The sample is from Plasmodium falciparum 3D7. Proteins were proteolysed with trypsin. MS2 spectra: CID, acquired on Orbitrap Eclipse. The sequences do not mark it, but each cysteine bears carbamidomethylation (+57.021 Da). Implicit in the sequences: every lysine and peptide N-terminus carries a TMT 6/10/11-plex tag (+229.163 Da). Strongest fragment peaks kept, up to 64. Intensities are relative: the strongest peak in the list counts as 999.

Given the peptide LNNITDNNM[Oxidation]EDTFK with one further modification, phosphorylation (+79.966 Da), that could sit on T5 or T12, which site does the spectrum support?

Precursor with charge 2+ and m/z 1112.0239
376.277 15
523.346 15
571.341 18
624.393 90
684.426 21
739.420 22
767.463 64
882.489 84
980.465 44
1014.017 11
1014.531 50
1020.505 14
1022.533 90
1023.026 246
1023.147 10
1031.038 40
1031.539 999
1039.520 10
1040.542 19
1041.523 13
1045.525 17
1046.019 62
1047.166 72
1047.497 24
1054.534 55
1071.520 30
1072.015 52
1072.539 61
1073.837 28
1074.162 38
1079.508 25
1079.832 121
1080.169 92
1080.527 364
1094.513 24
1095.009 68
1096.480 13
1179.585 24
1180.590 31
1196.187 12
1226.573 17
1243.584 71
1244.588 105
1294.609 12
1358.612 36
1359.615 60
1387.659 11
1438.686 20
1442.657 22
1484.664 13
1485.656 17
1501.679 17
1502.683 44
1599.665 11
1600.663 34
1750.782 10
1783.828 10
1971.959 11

The site is T5, that is, LNNIT[Phospho]DNNM[Oxidation]EDTFK. y(3) at 624.393, b(6) at 980.465 and y(8) at 1243.584 can be matched with the modification on T5, but not with it on T12.

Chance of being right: 99%
Annotated peaks: 376.277 y(1) +K, 523.346 y(2) +F, 624.393 y(3) +T, 739.420 y(4) +D, 1243.584 y(8), 1358.612 y(9) +D, 571.341 b(3) +LNN, 684.426 b(4) +I, 980.465 b(6) +T[Phospho]D, 1094.513 b(7) +N, 1599.665 b(11), 1179.585 y(8)-CH4SO, 1294.609 y(9)-CH4SO, 767.463 b(5)-H3PO4, 882.489 b(6)-H3PO4, 1501.679 b(11)-H3PO4, 1180.590 y(8)-CH4SO iso1, 1244.588 y(8) iso1